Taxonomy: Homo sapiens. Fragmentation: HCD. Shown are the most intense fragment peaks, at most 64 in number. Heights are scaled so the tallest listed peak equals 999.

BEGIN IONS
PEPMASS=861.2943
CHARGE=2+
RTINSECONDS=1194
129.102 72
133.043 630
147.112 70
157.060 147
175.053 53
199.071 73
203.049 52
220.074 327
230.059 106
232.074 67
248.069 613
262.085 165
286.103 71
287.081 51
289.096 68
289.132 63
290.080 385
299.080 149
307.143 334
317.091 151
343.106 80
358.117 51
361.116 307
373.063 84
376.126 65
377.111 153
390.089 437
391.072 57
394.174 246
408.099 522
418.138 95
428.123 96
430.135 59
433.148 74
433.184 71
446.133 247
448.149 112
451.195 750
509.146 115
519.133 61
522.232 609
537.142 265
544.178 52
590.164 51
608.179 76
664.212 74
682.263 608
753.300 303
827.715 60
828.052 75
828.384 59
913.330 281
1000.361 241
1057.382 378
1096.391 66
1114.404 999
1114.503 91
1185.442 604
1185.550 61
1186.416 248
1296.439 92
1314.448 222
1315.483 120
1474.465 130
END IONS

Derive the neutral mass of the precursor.
1720.574 Da, where the mass equals 2 times (m/z − 1.00728).

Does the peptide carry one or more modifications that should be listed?
Yes, list carbamidomethylation on C1, carbamidomethylation on C3, carbamidomethylation on C9, carbamidomethylation on C11 and carbamidomethylation on C15.

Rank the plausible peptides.
C[Carbamidomethyl]SC[Carbamidomethyl]EAGGSC[Carbamidomethyl]AC[Carbamidomethyl]AGSC[Carbamidomethyl]K (confidence 0.99)

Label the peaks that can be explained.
[(147.112, "y1 +K"), (307.143, "y2 +C[Carbamidomethyl]"), (394.174, "y3 +S"), (451.195, "y4 +G"), (522.232, "y5 +A"), (682.263, "y6 +C[Carbamidomethyl]"), (753.300, "y7 +A"), (913.330, "y8 +C[Carbamidomethyl]"), (1000.361, "y9 +S"), (1057.382, "y10 +G"), (1114.404, "y11 +G"), (1185.442, "y12 +A"), (248.069, "b2 +C[Carbamidomethyl]S"), (408.099, "b3 +C[Carbamidomethyl]"), (537.142, "b4 +E"), (608.179, "b5 +A"), (129.102, "y1-H2O"), (289.132, "y2-H2O"), (433.184, "y4-H2O"), (1096.391, "y11-H2O"), (230.059, "b2-H2O"), (390.089, "b3-H2O"), (519.133, "b4-H2O"), (590.164, "b5-H2O"), (133.043, "a1"), (220.074, "a2"), (509.146, "a4"), (232.074, "internal C[Carbamidomethyl]A"), (262.085, "internal C[Carbamidomethyl]E-CO"), (289.096, "internal C[Carbamidomethyl]AG"), (290.080, "internal C[Carbamidomethyl]E"), (343.106, "internal C[Carbamidomethyl]EA-H2O"), (361.116, "internal C[Carbamidomethyl]EA"), (376.126, "internal GSC[Carbamidomethyl]A"), (377.111, "internal SC[Carbamidomethyl]E"), (418.138, "internal C[Carbamidomethyl]EAG"), (448.149, "internal SC[Carbamidomethyl]EA")]

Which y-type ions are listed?
y1, y2, y3, y4, y5, y6, y7, y8, y9, y10, y11 and y12.

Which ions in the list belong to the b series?
b2, b3, b4 and b5.